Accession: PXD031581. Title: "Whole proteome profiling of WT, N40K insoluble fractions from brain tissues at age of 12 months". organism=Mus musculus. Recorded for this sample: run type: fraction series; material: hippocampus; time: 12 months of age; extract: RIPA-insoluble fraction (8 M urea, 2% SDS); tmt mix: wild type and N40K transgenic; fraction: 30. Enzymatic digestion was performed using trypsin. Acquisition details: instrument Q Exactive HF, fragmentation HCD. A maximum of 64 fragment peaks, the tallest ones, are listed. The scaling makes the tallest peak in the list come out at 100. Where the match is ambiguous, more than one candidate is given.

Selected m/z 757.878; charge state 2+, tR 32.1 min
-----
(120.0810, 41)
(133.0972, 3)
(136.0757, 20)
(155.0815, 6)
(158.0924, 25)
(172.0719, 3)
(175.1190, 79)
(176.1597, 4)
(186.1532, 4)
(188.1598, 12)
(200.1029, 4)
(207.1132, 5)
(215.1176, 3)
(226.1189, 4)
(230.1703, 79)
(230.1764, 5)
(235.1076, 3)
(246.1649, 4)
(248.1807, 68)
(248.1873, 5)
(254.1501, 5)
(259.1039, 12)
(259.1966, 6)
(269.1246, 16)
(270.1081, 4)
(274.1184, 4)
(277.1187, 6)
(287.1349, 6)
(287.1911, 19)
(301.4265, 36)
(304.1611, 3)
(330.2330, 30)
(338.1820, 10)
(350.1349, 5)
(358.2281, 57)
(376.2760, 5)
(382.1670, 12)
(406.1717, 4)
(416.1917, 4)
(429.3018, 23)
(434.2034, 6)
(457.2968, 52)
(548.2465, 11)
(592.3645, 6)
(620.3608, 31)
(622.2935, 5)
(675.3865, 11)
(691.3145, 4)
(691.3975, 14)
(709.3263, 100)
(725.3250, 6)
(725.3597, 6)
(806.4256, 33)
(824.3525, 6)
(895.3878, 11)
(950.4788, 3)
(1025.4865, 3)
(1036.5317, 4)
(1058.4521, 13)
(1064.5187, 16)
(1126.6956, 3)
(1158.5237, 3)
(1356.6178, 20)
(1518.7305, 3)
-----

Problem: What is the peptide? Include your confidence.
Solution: [+229.1629]-GAVYADSGNFER (99%)

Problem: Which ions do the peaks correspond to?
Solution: imm F 120.0810, imm Y 136.0757, y1-NH3+ 158.0924, int. GN 172.0719, y1+ 175.1190, int. YA-CO 207.1132, cleaved tag 230.1703, int. YA 235.1076, int. SGN 259.1039, a1+ 259.1966, int. FE 277.1187, y2-NH3+ 287.1349, b1+ 287.1911, y2+ 304.1611, a2+ 330.2330, int. YAD 350.1349, b2+ 358.2281, int. SGNF 406.1717, a3+ 429.3018, y3-NH3+ 434.2034, b3+ 457.2968, y4-NH3+ 548.2465, a4+ 592.3645, b4+ 620.3608, y5+ 622.2935, y6-H2O+ 691.3145, b5+ 691.3975, y6+ 709.3263, b6+ 806.4256, y7+ 824.3525, y8+ 895.3878, b8+ 950.4788, a9+ 1036.5317, y9+ 1058.4521, b9+ 1064.5187

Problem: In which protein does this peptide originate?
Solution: Protein fem-1 homolog A-A (Fem1aa, Q9Z2G1), residues 382 to 393 (shared; other genes: 1).